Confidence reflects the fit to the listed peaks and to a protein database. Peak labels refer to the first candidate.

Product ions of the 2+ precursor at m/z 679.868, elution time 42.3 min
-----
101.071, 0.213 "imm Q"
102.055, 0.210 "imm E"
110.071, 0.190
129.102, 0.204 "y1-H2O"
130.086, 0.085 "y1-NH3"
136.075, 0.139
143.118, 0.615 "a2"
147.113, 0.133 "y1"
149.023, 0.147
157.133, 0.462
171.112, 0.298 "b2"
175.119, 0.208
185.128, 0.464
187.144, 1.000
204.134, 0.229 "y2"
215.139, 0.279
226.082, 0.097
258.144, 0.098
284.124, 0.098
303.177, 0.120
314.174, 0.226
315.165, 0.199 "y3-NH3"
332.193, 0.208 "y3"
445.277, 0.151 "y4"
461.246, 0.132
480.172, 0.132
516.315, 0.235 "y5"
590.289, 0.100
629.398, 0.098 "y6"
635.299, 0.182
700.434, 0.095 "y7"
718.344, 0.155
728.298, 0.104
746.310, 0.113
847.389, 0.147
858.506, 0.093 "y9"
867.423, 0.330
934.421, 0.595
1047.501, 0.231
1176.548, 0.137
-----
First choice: AVENSGTAIAIQGK
Posterior probability: 99%
Calculated monoisotopic mass: 1357.7201 Da; Matched intensity: 34%; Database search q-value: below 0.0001; Species: Schistosoma mansoni; Neutral mass: 1357.721 Da
Likely interfering peptide: ALEISEQESAQR (2+, m/z 680.84): 175.12: y1, 185.13: b2, 303.18: y2, 461.25: y4, 590.29: y5, 718.34: y6, 847.39: y7, 934.42: y8, 1047.50: y9, 1176.55: y10

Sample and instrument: Material from Schistosoma mansoni was analysed. Experimental condition: material: male posterior third (back end); time: adult, 45 days after mouse infection; sex: male. The digestion used trypsin.